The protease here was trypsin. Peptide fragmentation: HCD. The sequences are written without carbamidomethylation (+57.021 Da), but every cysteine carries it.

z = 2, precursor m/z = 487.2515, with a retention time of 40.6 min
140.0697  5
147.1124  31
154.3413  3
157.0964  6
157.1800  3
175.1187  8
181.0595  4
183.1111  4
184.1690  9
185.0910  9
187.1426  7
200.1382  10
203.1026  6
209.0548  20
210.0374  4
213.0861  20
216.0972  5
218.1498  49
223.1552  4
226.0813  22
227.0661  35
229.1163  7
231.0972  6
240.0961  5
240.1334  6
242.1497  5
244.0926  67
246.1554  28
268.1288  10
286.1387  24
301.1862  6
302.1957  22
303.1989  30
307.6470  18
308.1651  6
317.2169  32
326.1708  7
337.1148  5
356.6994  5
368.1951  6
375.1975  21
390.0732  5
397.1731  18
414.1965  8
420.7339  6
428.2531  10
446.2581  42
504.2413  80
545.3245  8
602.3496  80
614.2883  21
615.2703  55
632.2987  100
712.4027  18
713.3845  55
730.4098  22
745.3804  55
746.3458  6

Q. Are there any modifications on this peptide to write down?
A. No modification to report.

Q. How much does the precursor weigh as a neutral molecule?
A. By the relation M = (m/z − 1.00728) × 2, M is 972.488 Da.

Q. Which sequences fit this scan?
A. DQQGVEVAK, 0.99

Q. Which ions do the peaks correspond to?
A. {"y1+": 147.1124, "internal-GV": 157.0964, "y2-H2O+": 200.1382, "a2+": 216.0972, "y2+": 218.1498, "b2-H2O+": 226.0813, "b2-NH3+": 227.0661, "internal-VE": 229.1163, "b2+": 244.0926, "internal-GVE-H2O": 268.1288, "internal-GVE": 286.1387, "y3+": 317.2169, "y7-H2O++": 356.6994, "internal-QGVE": 414.1965, "y8-H2O++": 420.7339, "y4-H2O+": 428.2531, "y4+": 446.2581, "y5+": 545.3245, "y6+": 602.3496, "y7-H2O+": 712.4027, "y7-NH3+": 713.3845, "y7+": 730.4098}

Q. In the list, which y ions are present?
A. y1, y2, y3, y4, y5, y6 and y7.

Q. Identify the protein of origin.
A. Transcription termination factor Rho (rho, Q6MRL2, Bdellovibrio bacteriovorus), residues 6 to 14.